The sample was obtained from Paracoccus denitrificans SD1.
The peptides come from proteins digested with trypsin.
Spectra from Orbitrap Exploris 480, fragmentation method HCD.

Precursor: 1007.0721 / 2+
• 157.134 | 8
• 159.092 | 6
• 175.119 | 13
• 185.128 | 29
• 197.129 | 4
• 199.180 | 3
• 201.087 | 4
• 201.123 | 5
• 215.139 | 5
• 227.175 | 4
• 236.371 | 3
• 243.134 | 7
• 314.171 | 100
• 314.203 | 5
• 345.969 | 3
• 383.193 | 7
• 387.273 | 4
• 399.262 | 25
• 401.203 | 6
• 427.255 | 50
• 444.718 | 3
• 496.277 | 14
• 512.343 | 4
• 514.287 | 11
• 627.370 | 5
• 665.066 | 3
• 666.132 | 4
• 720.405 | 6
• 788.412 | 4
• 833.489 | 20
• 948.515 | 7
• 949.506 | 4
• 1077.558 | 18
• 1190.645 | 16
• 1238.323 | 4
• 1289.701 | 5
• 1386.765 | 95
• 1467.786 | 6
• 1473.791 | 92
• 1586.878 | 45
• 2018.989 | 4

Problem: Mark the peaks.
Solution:
- 157.134: a_2
- 175.119: y_1
- 185.128: b_2
- 197.129: int(PV)
- 199.180: int(II-CO)
- 201.087: int(AE)
- 201.123: int(IS)
- 215.139: int(EI-CO)
- 227.175: int(II)
- 243.134: int(EI)
- 314.171: b_3
- 387.273: y_3
- 399.262: a_4
- 427.255: b_4
- 627.370: b_6
- 720.405: y_6
- 833.489: y_7
- 948.515: y_8
- 1077.558: y_9
- 1190.645: y_10
- 1289.701: y_11
- 1386.765: y_12
- 1473.791: y_13
- 1586.878: y_14

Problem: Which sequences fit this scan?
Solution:
  LAEIISPVIEDLGFELVR: highly likely, 90%

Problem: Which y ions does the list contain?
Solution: y1, y3, y6, y7, y8, y9, y10, y11, y12, y13 and y14.

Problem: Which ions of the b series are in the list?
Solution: b2, b3, b4 and b6.

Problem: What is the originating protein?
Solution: Ribosome maturation factor RimP (rimP, A1B584), residues 14 to 31.